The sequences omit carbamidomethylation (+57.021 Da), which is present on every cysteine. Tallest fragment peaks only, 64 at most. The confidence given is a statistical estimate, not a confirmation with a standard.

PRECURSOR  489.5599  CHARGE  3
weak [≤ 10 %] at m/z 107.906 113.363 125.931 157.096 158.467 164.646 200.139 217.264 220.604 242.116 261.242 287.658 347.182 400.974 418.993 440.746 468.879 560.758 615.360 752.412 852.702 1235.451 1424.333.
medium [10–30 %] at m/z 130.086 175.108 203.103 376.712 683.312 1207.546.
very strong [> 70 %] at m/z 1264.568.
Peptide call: TTGSQATMDERNR, 90%
Modifications: none | Calculated monoisotopic mass: 1465.6580 Da | Mass error: -0.1 ppm | Protein's organism: Escherichia coli | Neutral mass: 1465.658 Da | Cleavage: one end was not made by the enzyme | Residues whose order the peaks leave open: Q5-D9, E10-R13
Ion assignments:
a2 175.108
b2 203.103
b3-H2O 242.116
y4²⁺ 287.658
y9²⁺ 560.758
y12²⁺ 683.312
y10 1207.546
y11 1264.568

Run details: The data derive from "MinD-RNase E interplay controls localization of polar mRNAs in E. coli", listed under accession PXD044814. Sample source (organism): Escherichia coli. Sample details: strain: chi1488 (minicell-producing); material: minicells (cell poles); extract: anti-GFP pull-down of MS2-GFP-bound RNA, on-bead tryptic digest. Proteins were subjected to digestion with trypsin. Instrument used: Q Exactive Plus. Fragment m/z values are singly charged equivalents where a charge could be assigned, and as recorded otherwise.